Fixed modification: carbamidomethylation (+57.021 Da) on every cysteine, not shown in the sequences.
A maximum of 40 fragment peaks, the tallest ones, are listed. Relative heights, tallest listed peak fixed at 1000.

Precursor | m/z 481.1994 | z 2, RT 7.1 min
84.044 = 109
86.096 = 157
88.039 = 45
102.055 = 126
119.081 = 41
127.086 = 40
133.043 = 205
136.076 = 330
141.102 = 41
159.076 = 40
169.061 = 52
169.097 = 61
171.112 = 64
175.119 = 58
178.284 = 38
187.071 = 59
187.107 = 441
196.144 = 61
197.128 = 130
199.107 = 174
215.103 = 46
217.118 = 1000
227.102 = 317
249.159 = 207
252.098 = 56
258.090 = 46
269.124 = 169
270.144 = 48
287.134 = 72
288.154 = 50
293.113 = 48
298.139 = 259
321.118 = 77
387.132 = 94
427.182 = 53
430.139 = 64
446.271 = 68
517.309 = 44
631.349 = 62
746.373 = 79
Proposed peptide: EGTCPEAPT (60%) or anything else (40%)
Measured neutral mass: 960.384 Da
Annotation:
84.044 = 109 immonium E-18
86.096 = 157 ?
88.039 = 45 ?
102.055 = 126 a1
119.081 = 41 ?
127.086 = 40 ?
133.043 = 205 immonium C(cam)
136.076 = 330 ?
141.102 = 41 ?
159.076 = 40 a2
169.061 = 52 b2-18
169.097 = 61 ?
171.112 = 64 ?
175.119 = 58 ?
178.284 = 38 ?
187.071 = 59 b2
187.107 = 441 ?
196.144 = 61 ?
197.128 = 130 ?
199.107 = 174 y2-18
215.103 = 46 ?
217.118 = 1000 y2
227.102 = 317 ?
249.159 = 207 ?
252.098 = 56 ?
258.090 = 46 ?
269.124 = 169 ?
270.144 = 48 y3-18
287.134 = 72 ?
288.154 = 50 y3
293.113 = 48 ?
298.139 = 259 int PEA
321.118 = 77 ?
387.132 = 94 int CPE
427.182 = 53 ?
430.139 = 64 b4-18
446.271 = 68 ?
517.309 = 44 ?
631.349 = 62 ?
746.373 = 79 ?

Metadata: The sample comes from Homo sapiens. The sample: material: conditioned medium; strain: leader subpopulation. Digestion: trypsin. Note that the data were acquired on Thermo Orbitrap Fusion Lumos Tribrid with HCD fragmentation.